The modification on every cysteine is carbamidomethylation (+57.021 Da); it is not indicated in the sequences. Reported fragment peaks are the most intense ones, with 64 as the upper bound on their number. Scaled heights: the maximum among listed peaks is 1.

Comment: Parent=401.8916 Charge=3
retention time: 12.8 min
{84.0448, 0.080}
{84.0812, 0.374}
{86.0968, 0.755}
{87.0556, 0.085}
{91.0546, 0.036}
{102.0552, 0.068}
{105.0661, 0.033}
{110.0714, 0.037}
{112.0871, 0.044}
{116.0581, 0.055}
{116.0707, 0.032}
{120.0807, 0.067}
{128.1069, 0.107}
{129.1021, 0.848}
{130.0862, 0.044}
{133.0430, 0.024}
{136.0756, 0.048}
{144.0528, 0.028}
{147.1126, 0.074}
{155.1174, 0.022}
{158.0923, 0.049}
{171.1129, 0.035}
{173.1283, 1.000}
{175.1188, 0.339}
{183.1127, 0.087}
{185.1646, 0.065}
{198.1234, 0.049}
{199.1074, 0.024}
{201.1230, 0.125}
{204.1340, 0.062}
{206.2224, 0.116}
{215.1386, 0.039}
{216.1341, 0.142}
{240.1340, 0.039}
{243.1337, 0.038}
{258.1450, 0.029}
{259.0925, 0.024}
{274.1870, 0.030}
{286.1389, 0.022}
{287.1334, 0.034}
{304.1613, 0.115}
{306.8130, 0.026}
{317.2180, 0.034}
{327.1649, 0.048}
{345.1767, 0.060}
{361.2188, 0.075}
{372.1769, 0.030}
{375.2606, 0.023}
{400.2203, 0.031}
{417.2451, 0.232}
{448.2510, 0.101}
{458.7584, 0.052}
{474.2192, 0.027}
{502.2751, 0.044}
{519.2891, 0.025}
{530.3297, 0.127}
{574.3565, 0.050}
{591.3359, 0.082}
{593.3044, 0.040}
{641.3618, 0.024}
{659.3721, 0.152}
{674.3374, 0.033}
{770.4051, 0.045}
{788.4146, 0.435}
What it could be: {"SISKEEILER": "99%"}
Modifications: none; Calculated mass: 1202.6507 Da; Precursor mass error: +1.9 ppm; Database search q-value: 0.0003; From protein: Peroxisomal bifunctional enzyme (Ehhadh, Q9DBM2); Position in protein: 608-617; Species: Mus musculus; Precursor neutral mass: 1202.653 Da; Residues the ladder does not order: S1-I2
Annotation:
{84.0448, 0.080} = imm. E-H2O
{84.0812, 0.374} = imm. K-NH3
{86.0968, 0.755} = imm. L/I
{87.0556, 0.085} = unknown
{91.0546, 0.036} = unknown
{102.0552, 0.068} = imm. E
{105.0661, 0.033} = unknown
{110.0714, 0.037} = unknown
{112.0871, 0.044} = imm. R-NH3
{116.0581, 0.055} = unknown
{116.0707, 0.032} = unknown
{120.0807, 0.067} = unknown
{128.1069, 0.107} = unknown
{129.1021, 0.848} = unknown
{130.0862, 0.044} = unknown
{133.0430, 0.024} = unknown
{136.0756, 0.048} = unknown
{144.0528, 0.028} = unknown
{147.1126, 0.074} = unknown
{155.1174, 0.022} = unknown
{158.0923, 0.049} = y1-NH3+
{171.1129, 0.035} = unknown
{173.1283, 1.000} = a2+
{175.1188, 0.339} = y1+
{183.1127, 0.087} = b2-H2O+
{185.1646, 0.065} = unknown
{198.1234, 0.049} = internal SK-H2O
{199.1074, 0.024} = unknown
{201.1230, 0.125} = b2+
{204.1340, 0.062} = unknown
{206.2224, 0.116} = unknown
{215.1386, 0.039} = internal EI-CO
{216.1341, 0.142} = internal SK
{240.1340, 0.039} = internal KE-H2O
{243.1337, 0.038} = internal EI
{258.1450, 0.029} = internal KE
{259.0925, 0.024} = internal EE
{274.1870, 0.030} = unknown
{286.1389, 0.022} = unknown
{287.1334, 0.034} = y2-NH3+
{304.1613, 0.115} = y2+
{306.8130, 0.026} = unknown
{317.2180, 0.034} = unknown
{327.1649, 0.048} = internal SKE-H2O
{345.1767, 0.060} = internal SKE
{361.2188, 0.075} = unknown
{372.1769, 0.030} = internal EEI
{375.2606, 0.023} = unknown
{400.2203, 0.031} = y3-NH3+
{417.2451, 0.232} = y3+
{448.2510, 0.101} = unknown
{458.7584, 0.052} = y7++
{474.2192, 0.027} = internal SKEE
{502.2751, 0.044} = y8++
{519.2891, 0.025} = unknown
{530.3297, 0.127} = y4+
{574.3565, 0.050} = unknown
{591.3359, 0.082} = unknown
{593.3044, 0.040} = unknown
{641.3618, 0.024} = y5-H2O+
{659.3721, 0.152} = y5+
{674.3374, 0.033} = b6+
{770.4051, 0.045} = unknown
{788.4146, 0.435} = y6+

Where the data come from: The biological material was derived from Mus musculus. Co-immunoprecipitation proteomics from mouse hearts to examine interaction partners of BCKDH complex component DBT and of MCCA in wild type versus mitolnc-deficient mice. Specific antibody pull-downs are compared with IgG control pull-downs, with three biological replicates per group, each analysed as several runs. Conditions of this sample: genotype: wild type; treatment: IgG control pull-down. Digestion of the proteins employed trypsin. Data were collected with HCD fragmentation on Q Exactive.